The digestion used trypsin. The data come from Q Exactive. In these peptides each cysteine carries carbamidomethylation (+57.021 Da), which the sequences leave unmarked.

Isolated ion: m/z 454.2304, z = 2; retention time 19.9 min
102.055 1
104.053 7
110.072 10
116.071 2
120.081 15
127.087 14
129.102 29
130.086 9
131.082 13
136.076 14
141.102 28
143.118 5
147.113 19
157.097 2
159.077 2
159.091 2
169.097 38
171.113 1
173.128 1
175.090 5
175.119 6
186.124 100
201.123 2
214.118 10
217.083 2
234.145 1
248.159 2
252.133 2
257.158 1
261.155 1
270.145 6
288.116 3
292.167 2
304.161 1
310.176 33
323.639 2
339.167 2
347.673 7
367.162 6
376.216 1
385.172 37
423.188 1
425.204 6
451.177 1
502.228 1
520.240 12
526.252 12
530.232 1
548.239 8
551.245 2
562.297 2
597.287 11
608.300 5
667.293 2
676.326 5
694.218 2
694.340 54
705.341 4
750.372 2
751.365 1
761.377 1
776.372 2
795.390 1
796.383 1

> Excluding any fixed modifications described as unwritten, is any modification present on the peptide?
No reportable modification.

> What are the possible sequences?
* NVPATDYK, 0.99

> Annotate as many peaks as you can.
y1 +K (147.113), y2 +Y (310.176), y3 +D (425.204), y4 +T (526.252), y5 +A (597.287), y6 +P (694.340), y6²⁺ (347.673), b2 +NV (214.118), y1-H2O (129.102), y1-NH3 (130.086), y2-H2O (292.167), y6-H2O (676.326), a2 (186.124), PA-CO internal (141.102), PA internal (169.097), TD internal (217.083), PAT-H2O internal (252.133), PAT internal (270.145), PATD internal (385.172), PATDY internal (548.239), Imm-Y (136.076)

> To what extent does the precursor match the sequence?
Computed m/z 454.2296, giving +1.7 ppm error.

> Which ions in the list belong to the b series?
b2.

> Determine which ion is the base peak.
m/z 186.124: a2, the first 2 residues (NV), charge 1+, minus CO.

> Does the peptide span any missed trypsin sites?
No, none.